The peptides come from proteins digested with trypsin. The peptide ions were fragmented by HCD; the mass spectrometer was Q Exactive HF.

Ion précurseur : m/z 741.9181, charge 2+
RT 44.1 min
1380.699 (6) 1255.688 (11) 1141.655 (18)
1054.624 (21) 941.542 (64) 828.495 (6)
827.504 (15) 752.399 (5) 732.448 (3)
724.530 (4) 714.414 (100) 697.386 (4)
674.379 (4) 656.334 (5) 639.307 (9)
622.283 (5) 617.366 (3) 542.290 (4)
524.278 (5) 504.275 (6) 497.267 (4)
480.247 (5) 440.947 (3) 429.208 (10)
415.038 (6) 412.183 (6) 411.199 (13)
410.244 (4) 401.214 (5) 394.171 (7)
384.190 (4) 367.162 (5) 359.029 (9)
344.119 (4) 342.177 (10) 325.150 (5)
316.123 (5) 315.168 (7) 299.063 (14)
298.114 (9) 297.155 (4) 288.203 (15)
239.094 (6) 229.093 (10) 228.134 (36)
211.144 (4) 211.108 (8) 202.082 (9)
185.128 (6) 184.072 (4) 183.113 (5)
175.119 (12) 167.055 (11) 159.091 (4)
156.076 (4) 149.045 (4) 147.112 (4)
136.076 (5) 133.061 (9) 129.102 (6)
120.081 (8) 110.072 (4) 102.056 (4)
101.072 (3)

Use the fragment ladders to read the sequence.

The precursor ion (m/z 741.9181, charge 2+) has a neutral mass of 1481.822 Da.

y ladder as read from the C-terminus, with water plus a proton (19.018) as the base:
y1 175.119: +156.101 = R
y2 288.203: +113.084 = L/I
y4 504.275: +216.072 = a gap consistent with D + T, or E + S
y5 617.366: +113.091 = L/I
y6 714.414: +97.048 = P
y7 827.504: +113.090 = L/I
y8 941.542: +114.038 = N
y9 1054.624: +113.082 = L/I
y10 1141.655: +87.031 = S
y11 1255.688: +114.033 = N
Subtract the last y ion from the whole peptide (MH+): 227.14 = a gap consistent with A + R, or L/I + N, or Q + V

For the b series, read from the N-terminus and start from a proton (1.007):
b2 228.134: +227.127 = a gap consistent with A + R, or L/I + N, or Q + V
b3 342.177: +114.043 = N
b4 429.208: +87.031 = S
b5 542.290: +113.082 = L/I
b6 656.334: +114.044 = N

Sequence with mass gaps: <gap 227.127>NSLNLPL<gap 216.072>LR. Any L could be I.

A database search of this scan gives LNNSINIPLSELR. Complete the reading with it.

Gap 227.127 -> LN (227.127)
Gap 216.072 -> SE (216.075)
The peptide's calculated mass is 1481.820 Da.

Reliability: 0.99
Peak annotations: 102.056 (imm(E)); 175.119 (y1); 184.072 (int. NS-H2O); 202.082 (int. NS); 211.108 (b2-NH3); 211.144 (int. IP); 228.134 (b2); 229.093 (int. NN); 288.203 (y2); 297.155 (int. NSI-H2O); 298.114 (int. NNS-H2O); 315.168 (int. NSI); 316.123 (int. NNS); 325.150 (b3-NH3); 342.177 (b3); 401.214 (a4); 411.199 (b4-H2O); 412.183 (b4-NH3); 429.208 (b4); 504.275 (y4); 524.278 (b5-H2O); 542.290 (b5); 617.366 (y5); 639.307 (b6-NH3); 656.334 (b6); 697.386 (y6-NH3); 714.414 (y6); 752.399 (b7-NH3); 827.504 (y7); 941.542 (y8); 1054.624 (y9); 1141.655 (y10); 1255.688 (y11)